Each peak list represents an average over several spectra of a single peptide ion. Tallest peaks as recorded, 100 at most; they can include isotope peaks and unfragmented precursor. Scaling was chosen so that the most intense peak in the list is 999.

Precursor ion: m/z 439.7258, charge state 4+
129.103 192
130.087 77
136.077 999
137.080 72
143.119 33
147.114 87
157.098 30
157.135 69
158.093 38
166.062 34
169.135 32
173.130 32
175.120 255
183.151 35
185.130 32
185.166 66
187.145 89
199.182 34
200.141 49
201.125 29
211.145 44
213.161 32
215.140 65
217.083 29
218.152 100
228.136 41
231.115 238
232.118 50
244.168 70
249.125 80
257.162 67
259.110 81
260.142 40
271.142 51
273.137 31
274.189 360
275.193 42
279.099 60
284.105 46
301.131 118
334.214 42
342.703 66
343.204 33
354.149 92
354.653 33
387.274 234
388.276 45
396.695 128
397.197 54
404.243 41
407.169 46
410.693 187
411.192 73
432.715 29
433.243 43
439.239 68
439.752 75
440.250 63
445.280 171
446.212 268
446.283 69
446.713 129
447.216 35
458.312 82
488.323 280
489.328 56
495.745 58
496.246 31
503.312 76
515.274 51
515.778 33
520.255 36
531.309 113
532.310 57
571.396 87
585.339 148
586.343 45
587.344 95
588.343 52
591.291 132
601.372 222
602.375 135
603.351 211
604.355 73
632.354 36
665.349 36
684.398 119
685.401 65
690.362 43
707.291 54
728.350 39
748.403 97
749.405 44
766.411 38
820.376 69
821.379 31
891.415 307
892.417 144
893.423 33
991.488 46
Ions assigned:
  175.120 y1
  274.189 y2
  387.274 y3
  488.323 y4
  603.351 y5
  766.411 y6
  433.243 y7++
  301.131 b2
  707.291 b6
  354.149 b6++
  820.376 b7
  410.693 b7++
  891.415 b8
  446.212 b8++
  495.745 b9++
  158.093 y1-NH3
  257.162 y2-NH3
  585.339 y5-H2O
  748.403 y6-H2O
  273.137 a2
  157.135 int LA-CO
  185.130 int LA
  185.166 int IV-CO
  187.145 int TI-CO
  213.161 int IV
  215.140 int TI
  217.083 int DT
  279.099 int YD
  407.169 int PHGD
  520.255 int PHGDL
  591.291 int PHGDLA
  136.077 immonium Y
  137.080 immonium Y isotope
  275.193 y2 isotope
  354.653 b6++ isotope
  388.276 y3 isotope
  411.192 b7++ isotope
  446.713 b8++ isotope
  447.216 b8++ 2nd isotope
  489.328 y4 isotope
  496.246 b9++ isotope
  586.343 y5-H2O isotope
  604.355 y5 isotope
  749.405 y6-H2O isotope
  821.379 b7 isotope
  892.417 b8 isotope
  893.423 b8 2nd isotope
ID: YHPHGDLAVYDTIVR
How sure: 99%
Modified residues: none; Monoisotopic mass: 1754.8740 Da; Backbone bonds with an ion: 10 of 14

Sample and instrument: The sample originates from Escherichia coli. Frag. method: HCD.